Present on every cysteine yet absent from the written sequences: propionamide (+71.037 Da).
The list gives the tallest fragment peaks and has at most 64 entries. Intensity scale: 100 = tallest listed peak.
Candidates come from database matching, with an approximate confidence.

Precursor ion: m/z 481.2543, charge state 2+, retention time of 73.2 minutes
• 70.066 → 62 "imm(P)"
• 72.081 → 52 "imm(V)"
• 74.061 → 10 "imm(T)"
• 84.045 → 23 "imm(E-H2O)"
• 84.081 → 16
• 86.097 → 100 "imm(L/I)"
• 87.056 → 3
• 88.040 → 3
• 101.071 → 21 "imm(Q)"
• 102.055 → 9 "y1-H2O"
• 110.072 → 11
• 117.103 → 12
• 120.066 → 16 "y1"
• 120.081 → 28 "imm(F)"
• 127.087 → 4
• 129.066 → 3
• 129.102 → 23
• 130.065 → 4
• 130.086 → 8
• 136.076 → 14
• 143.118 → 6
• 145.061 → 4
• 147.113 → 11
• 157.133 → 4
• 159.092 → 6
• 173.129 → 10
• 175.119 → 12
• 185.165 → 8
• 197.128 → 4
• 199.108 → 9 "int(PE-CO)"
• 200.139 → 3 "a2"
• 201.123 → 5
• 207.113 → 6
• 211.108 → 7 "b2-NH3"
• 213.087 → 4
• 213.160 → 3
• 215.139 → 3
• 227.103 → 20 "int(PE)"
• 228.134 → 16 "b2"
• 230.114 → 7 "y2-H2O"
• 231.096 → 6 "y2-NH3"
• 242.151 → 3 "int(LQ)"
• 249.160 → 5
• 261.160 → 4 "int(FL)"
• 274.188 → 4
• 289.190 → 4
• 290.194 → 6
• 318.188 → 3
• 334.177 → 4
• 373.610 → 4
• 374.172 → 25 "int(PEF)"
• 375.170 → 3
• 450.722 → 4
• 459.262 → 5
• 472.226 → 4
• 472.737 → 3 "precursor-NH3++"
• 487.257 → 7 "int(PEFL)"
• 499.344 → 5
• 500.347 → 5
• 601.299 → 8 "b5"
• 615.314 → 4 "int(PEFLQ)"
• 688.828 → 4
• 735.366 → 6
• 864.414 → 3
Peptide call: VQPEFLQT
Match probability: 0.75
Observed mass: 960.494 Da

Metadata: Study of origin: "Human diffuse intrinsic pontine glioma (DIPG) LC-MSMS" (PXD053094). Origin (species): Homo sapiens. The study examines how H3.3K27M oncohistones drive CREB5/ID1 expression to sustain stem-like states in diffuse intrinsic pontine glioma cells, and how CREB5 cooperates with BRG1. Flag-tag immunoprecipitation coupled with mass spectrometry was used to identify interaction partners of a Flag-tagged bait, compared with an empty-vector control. Conditions of this sample: material: anti-Flag immunoprecipitate from whole-cell lysate; extract: Flag affinity pull-down, SDS-PAGE gel bands. The digest was prepared with trypsin. Acquisition details: instrument Q Exactive HF, fragmentation HCD.